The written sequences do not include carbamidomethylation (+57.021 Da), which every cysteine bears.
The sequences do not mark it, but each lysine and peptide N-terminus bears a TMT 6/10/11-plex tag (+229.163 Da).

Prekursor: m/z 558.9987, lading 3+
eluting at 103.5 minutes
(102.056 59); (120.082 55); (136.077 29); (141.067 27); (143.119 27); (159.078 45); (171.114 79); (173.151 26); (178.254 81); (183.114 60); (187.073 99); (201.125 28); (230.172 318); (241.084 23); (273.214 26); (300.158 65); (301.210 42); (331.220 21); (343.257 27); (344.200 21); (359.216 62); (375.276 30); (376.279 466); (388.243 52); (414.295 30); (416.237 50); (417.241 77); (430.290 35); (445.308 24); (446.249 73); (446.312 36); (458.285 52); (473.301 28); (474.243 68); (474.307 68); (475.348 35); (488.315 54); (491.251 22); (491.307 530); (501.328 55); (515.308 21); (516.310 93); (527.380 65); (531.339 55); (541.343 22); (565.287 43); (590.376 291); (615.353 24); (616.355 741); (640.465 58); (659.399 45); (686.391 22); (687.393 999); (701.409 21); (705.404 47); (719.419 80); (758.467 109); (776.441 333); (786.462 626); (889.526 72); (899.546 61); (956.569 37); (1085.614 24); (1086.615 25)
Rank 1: ASLDAVLGEVDK 0.99
Modifications: only the fixed ones
Molecular formula: C68[13C]8H129N15[15N]2O24
Monoisotopic mass: 1673.9605 Da
Termini: one end was not made by the enzyme
Annotation: y1 (376.279) | y2 (491.307) | y3 (590.376) | y4 (719.419) | y5 (776.441) | y6 (889.526) | b1 (301.210) | b2 (388.243) | b3 (501.328) | b4 (616.355) | b5 (687.393) | b6 (786.462) | b7 (899.546) | b8 (956.569) | b9 (1085.614) | y4-18 (701.409) | a1 (273.214) | a5 (659.399) | a6 (758.467) | AV-28 internal (143.119) | DA-28 internal (159.078) | AV internal (171.114) | SL-18 internal (183.114) | DA internal (187.073) | SL internal (201.125) | LDA internal (300.158) | immonium E (102.056) | cleaved tag (230.172) | b9 iso1 (1086.615)

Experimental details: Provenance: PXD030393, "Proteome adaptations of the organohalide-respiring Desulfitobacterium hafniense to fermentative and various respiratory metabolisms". Biological source: Desulfitobacterium hafniense DCB-2. Sample details: strain: DCB-2; material: cells; extract: OFF-Gel peptide fraction; fraction: 01. Digest: trypsin. Spectra from Orbitrap Fusion Lumos, fragmentation method HCD.